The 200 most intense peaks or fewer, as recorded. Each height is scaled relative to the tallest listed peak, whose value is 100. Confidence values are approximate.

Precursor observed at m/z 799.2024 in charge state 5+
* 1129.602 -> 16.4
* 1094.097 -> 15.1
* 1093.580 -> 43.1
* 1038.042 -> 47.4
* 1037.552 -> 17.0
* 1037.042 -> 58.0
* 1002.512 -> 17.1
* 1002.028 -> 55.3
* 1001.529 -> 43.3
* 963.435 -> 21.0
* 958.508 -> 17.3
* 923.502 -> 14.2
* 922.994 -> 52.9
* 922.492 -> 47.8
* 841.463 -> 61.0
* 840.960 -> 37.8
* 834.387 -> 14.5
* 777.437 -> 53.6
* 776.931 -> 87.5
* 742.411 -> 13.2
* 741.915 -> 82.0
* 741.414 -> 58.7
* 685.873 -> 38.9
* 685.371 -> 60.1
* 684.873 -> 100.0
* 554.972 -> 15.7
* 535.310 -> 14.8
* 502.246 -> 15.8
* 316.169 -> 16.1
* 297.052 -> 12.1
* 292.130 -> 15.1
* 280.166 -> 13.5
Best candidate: MIAWFGGAEPVTAEGAM[Oxidation]ALASAYQAIGQNPQATDLIRR
Estimated probability: 90%
Lower-ranked matches: none found
Modifications: oxidation on M17 | Chemical formula: C175H275N49O54S2 | Calculated monoisotopic mass: 3990.9720 Da | Precursor error: +0.9 ppm | Intensity explained: 87% | Backbone bonds with an ion: 13 of 37 | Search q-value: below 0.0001 | Protein match: Soluble lytic murein transglycosylase SdpA (sdpA, A0A0H3C7P1) | Position in protein: 141-178 | Species: Caulobacter vibrioides | Order not shown by the fragments: M1-A3, F5-A8, P10-A18, S21-A22, G27-N29, P30-R38
Fragment annotation: y12(2+) at 684.873 | y14(2+) at 776.931 | y13(2+) iso1 at 741.915 | y15(2+) iso1 at 841.463 | y12(2+) iso1 at 685.371 | y13(2+) at 741.414 | y19(2+) at 1037.042 | y18(2+) iso1 at 1002.028 | y14(2+) iso1 at 777.437 | y16(2+) iso1 at 922.994 | y16(2+) at 922.492 | y18(2+) at 1001.529 | y20(2+) at 1093.580 | y12(2+) iso2 at 685.873 | y15(2+) at 840.960 | b9 at 963.435 | y19(2+) iso1 at 1037.552 | b3 at 316.169 | b4 at 502.246 | int YQ at 292.130 | y9(2+) at 535.310 | b8 at 834.387 | y16(2+) iso2 at 923.502 | y13(2+) iso2 at 742.411

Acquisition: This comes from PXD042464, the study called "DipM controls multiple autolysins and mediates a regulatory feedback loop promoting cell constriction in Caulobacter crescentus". Sampled organism(s): Caulobacter vibrioides. The proteins had been digested by trypsin. How were the spectra acquired? On Q Exactive Plus, using HCD.